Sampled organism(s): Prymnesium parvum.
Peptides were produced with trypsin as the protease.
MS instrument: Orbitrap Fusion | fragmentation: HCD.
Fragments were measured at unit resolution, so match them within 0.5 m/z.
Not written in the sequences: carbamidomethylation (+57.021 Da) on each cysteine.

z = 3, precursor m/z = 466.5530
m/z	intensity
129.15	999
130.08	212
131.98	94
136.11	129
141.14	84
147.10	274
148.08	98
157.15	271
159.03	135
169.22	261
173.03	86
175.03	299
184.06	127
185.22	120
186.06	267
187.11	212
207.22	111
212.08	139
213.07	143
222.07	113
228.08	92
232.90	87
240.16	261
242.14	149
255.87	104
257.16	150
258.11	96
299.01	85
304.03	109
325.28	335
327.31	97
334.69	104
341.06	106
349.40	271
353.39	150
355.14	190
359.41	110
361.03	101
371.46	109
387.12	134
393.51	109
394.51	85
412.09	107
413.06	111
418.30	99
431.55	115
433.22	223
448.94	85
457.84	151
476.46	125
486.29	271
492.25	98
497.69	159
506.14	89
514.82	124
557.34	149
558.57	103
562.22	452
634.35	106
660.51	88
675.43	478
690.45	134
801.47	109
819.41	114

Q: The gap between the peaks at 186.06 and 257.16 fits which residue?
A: The gap equals 71.10 and corresponds to alanine (A), which has a residue mass of 71.04.

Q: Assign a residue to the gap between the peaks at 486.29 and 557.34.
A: The gap comes to 71.05. The residue that fits is alanine (A), residue mass 71.04.

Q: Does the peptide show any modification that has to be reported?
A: No modifications to list.

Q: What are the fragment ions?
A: 129.15 (b3(2+)), 562.22 (y10-H2O(2+)), 486.29 (y4), 157.15 (y1-H2O), 186.06 (b2), 240.16 (b3-NH3), 457.84 (y8(2+)), 257.16 (b3), 557.34 (y5), 514.82 (y9(2+))

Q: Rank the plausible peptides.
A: ANALNNNEAHSSR
Assignment confidence: 99%

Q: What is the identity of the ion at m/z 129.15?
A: The annotation at m/z 129.15 is b3(2+), which stands for the first 3 residues (ANA), charge 2+.